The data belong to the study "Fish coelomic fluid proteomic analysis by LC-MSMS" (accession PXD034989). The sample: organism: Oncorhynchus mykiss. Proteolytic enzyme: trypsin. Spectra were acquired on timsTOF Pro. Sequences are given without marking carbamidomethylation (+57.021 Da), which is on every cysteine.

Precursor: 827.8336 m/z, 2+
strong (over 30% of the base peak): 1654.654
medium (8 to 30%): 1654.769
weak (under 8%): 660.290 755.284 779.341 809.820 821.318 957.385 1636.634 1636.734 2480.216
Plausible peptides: {"DSTAGEHGEYCWSR": "possible, 60%"}
Fragment matches: y7 (957.39), b8 (755.28), parent (1654.65)